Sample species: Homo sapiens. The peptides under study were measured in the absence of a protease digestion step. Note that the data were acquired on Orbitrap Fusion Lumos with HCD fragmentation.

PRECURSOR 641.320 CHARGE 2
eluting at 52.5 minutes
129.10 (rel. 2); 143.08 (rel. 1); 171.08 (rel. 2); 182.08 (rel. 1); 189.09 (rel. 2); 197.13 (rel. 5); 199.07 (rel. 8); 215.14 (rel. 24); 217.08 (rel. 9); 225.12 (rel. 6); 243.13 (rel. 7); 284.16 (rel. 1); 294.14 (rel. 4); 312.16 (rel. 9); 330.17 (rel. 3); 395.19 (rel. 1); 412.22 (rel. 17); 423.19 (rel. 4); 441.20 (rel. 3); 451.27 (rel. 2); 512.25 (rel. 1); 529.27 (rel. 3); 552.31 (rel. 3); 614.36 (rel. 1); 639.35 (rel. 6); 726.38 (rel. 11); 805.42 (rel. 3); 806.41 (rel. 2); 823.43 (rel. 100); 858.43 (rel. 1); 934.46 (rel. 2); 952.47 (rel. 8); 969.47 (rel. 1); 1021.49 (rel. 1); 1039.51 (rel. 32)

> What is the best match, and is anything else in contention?
ELSEPSSTRIY
P(correct): 0.99

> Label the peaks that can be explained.
171.08 int(ST-H2O) | 182.08 y1 | 189.09 int(ST) | 199.07 int(SE-H2O) | 215.14 a2 | 217.08 int(SE) | 225.12 b2-H2O | 243.13 b2 | 312.16 b3-H2O | 330.17 b3 | 412.22 y7++ | 441.20 b4-H2O | 451.27 y3 | 529.27 int(PSSTR) | 552.31 y4 | 639.35 y5 | 726.38 y6 | 805.42 y7-H2O | 806.41 y7-NH3 | 823.43 y7 | 934.46 y8-H2O | 952.47 y8 | 969.47 b9-H2O | 1021.49 y9-H2O | 1039.51 y9

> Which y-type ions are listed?
y1, y3, y4, y5, y6, y7, y8 and y9.